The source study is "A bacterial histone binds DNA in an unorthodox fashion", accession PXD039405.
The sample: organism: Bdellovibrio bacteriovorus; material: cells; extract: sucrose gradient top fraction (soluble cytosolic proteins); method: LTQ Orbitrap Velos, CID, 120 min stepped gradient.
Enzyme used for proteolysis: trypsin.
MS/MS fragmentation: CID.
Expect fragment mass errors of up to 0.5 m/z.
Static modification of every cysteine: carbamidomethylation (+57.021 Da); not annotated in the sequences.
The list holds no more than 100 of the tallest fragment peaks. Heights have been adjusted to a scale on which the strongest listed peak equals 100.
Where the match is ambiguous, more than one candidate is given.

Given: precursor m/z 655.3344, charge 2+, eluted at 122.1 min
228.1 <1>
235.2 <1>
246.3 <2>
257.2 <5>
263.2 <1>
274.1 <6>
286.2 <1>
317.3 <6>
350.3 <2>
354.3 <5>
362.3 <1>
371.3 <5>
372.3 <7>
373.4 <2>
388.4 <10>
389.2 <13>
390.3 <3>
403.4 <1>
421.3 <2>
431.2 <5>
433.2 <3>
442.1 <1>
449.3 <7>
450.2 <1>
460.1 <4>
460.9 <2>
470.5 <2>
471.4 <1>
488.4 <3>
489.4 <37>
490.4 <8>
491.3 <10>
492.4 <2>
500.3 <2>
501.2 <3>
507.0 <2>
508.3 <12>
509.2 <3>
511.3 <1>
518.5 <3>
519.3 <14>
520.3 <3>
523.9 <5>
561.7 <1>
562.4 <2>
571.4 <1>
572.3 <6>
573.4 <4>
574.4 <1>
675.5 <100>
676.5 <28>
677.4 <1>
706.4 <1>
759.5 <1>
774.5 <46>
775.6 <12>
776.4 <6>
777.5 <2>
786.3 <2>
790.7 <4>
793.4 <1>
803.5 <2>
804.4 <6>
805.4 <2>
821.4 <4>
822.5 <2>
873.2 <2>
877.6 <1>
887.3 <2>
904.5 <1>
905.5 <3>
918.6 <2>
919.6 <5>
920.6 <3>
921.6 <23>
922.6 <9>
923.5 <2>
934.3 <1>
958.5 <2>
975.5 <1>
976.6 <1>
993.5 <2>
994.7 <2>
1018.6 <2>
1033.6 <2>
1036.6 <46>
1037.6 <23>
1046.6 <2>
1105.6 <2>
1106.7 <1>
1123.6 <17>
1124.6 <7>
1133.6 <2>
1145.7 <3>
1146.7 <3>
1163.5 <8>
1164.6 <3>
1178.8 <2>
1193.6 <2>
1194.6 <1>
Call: WSDFVWTAGLK, almost certain
Modifications: none; Monoisotopic mass: 1308.6503 Da; Precursor error: +3.0 ppm; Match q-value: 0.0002; From protein: Hydroxymethylbilane synthase (hemC, Q6MHU0); Residues: 352-362
Assignments:
m/z 317.3: y3
m/z 388.4: y4
m/z 489.4: y5
m/z 675.5: y6
m/z 774.5: y7
m/z 921.6: y8
m/z 1036.6: y9
m/z 1123.6: y10
m/z 562.4: y10++
m/z 274.1: b2
m/z 389.2: b3
m/z 821.4: b6
m/z 257.2: b2-NH3
m/z 1145.7: b10-H2O
m/z 246.3: a2
m/z 508.3: a4
m/z 519.3: b4-NH3 or y9++
m/z 390.3: b3 13C
m/z 490.4: y5 13C
m/z 676.5: y6 13C
m/z 775.6: y7 13C
m/z 822.5: b6 13C
m/z 922.6: y8 13C
m/z 1037.6: y9 13C
m/z 1124.6: y10 13C